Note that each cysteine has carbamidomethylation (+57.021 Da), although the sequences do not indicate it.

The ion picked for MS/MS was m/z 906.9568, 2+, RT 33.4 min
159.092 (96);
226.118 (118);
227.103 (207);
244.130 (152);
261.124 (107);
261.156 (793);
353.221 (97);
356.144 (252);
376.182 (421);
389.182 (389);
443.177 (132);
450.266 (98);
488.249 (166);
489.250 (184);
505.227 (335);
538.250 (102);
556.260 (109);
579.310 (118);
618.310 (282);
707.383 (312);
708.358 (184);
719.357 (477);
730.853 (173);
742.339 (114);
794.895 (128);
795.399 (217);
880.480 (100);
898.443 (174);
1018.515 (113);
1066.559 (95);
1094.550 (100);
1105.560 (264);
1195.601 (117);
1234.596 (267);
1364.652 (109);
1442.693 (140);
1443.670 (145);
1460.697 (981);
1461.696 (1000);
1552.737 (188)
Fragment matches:
1461.696  y12 iso1
1460.697  y12
261.156  y2
719.357  y6
376.182  y3
505.227  y4
618.310  y5
1234.596  y10
1105.560  y9
356.144  internal PEE
795.399  b7
227.103  internal PE
1552.737  b13
708.358  b6
898.443  precursor-17^2
730.853  y12^2
488.249  internal SIWT
244.130  y2-17
1443.670  y12-17
1442.693  y12-18
443.177  internal PEES
794.895  y13^2
579.310  b5
1195.601  b10
742.339  internal PEESIW
1018.515  y8
556.260  internal PEESI
1094.550  b9
450.266  b4
353.221  b3
159.092  imm(W)
1066.559  a9
Hits:
* [Gln->pyro-Glu]-QIKPEESIWTLEDNK: 99%
Modified residues: cyclisation to pyroglutamate on the N-terminus; Molecular formula: C81H125N19O28; Share of listed intensity explained: 85%; Bond coverage: 11 of 14; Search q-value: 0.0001; Order not fixed by the main ion series: Q1-I2, I8-W9, N14-K15

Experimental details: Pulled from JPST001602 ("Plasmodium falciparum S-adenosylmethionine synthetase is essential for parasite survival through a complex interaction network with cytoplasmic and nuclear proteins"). Sample details: organism: Plasmodium falciparum; strain: NF54; extract: streptavidin pull-down of biotinylated proteins; method: nanoLC-MS/MS Orbitrap Exploris 480 DDA positive mode. For digestion, trypsin was used. The peptide ions were fragmented by HCD.